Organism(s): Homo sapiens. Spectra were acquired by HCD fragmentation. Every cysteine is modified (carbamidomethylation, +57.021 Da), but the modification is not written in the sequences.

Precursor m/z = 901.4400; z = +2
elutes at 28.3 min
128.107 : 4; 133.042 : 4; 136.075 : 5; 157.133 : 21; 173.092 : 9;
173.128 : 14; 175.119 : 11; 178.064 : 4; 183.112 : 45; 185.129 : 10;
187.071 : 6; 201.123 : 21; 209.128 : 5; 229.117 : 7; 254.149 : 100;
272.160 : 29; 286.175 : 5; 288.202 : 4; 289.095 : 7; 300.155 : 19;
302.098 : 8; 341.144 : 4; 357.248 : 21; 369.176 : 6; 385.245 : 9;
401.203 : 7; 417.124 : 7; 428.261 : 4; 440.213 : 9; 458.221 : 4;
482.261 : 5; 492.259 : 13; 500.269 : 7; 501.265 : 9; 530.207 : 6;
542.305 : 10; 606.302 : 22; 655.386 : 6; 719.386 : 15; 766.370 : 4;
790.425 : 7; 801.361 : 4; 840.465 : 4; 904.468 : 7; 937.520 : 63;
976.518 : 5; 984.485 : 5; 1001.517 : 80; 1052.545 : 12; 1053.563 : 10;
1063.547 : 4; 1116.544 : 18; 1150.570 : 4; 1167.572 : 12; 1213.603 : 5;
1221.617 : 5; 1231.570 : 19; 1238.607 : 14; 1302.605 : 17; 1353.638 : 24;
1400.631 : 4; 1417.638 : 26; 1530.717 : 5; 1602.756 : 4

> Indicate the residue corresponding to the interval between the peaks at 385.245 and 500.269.
A residue mass of 115.027, that of aspartate (D), matches the observed gap of 115.024.

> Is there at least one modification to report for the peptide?
Yep: oxidation on M15.

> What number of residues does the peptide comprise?
17 amino acid residues.

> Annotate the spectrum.
y1 175.12
y2 288.20
y4 492.26
y5 606.30
y6 719.39
y7 790.43
y8 904.47
y9 1001.52
y9 2+ 501.27
y10 1116.54
y11 1231.57
y12 1302.61
y13 1417.64
y14 1530.72
b2 201.12
b3 272.16
b4 385.25
b5 500.27
b8 801.36
y4-CH4SO 428.26
y5-CH4SO 542.31
y6-CH4SO 655.39
y8-CH4SO 840.47
y9-CH4SO 937.52
y9-NH3 984.49
y10-CH4SO 1052.55
y11-CH4SO 1167.57
y12-CH4SO 1238.61
y13-CH4SO 1353.64
b2-H2O 183.11
b3-H2O 254.15
b5-H2O 482.26
a2 173.13
a4 357.25
internal-AI-CO 157.13
internal-TA 173.09
internal-AI 185.13
internal-DA 187.07
internal-ID 229.12
internal-TAI 286.18
internal-AID 300.16
internal-DAD 302.10
internal-TAID 401.20
internal-DADD 417.12

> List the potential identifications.
VTAIDADDPNALNGM[Oxidation]LR
ID confidence: high, 99%

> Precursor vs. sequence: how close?
The calculated m/z comes out at 901.4411, for an error of -1.2 ppm.

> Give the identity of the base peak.
The m/z 254.149 peak is b3-H2O, meaning the first 3 residues (VTA), charge 1+ after loss of water.

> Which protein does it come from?
Cadherin-2 (CDH2, P19022), residues 289 to 305.

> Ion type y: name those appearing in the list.
y1, y2, y4, y5, y6, y7, y8, y9, y10, y11, y12, y13 and y14.